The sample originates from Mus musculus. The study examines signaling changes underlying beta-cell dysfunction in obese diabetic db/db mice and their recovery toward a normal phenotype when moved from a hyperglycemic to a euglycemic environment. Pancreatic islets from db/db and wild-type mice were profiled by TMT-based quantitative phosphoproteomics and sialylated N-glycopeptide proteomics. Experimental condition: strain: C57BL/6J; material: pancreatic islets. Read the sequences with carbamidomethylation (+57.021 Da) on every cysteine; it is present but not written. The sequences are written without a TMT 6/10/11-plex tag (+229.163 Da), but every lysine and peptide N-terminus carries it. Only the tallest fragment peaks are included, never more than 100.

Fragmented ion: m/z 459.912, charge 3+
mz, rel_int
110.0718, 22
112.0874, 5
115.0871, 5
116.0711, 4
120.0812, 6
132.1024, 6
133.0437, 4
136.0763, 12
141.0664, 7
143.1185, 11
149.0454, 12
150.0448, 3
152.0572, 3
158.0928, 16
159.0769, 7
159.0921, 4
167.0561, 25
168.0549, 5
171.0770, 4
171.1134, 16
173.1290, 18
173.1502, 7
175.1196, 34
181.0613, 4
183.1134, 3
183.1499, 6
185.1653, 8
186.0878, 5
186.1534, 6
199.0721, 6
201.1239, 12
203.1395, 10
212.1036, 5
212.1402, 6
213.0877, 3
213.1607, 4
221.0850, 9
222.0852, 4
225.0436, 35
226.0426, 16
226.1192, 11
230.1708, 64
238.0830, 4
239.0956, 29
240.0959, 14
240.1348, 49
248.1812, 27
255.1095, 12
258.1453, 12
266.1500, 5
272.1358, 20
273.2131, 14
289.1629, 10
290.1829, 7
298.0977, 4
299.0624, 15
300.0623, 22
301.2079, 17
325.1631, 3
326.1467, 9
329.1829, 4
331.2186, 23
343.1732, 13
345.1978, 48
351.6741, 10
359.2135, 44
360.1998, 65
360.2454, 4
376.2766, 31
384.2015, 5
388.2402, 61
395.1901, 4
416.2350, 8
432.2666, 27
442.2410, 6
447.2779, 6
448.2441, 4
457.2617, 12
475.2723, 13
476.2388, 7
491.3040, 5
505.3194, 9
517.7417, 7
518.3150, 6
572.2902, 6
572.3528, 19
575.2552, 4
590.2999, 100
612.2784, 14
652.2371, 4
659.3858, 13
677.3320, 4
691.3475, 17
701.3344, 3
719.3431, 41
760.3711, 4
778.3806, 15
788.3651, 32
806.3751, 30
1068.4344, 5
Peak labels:
  175.1196 y1+ +R
  289.1629 y2+ +N
  360.1998 y3+ +A
  572.3528 y5+ +LV
  659.3858 y6+ +S
  301.2079 b1+ +A
  388.2402 b2+ +S
  475.2723 b3+ +S
  590.2999 b4+ +N(+0.98)
  719.3431 b5+ +E
  806.3751 b6+ +S
  158.0928 y1-NH3+
  272.1358 y2-NH3+
  343.1732 y3-NH3+
  442.2410 y4-NH3+
  457.2617 b3-H2O+
  572.2902 b4-H2O+
  701.3344 b5-H2O+
  788.3651 b6-H2O+
  273.2131 a1+
  360.2454 a2+
  447.2779 a3+
  691.3475 a5+
  778.3806 a6+
  112.0874 imm(R-NH3)
  230.1708 cleaved tag
Peptide call: ASSN(+0.98)ESLVANR
Est. probability: 99%
Also possible: -
Monoisotopic mass: 1376.7099 Da; Intensity explained: 44%; Protein: Lamina-associated polypeptide 2, isoforms beta/delta/epsilon/gamma (Tmpo, Q61029); Residues: 286-296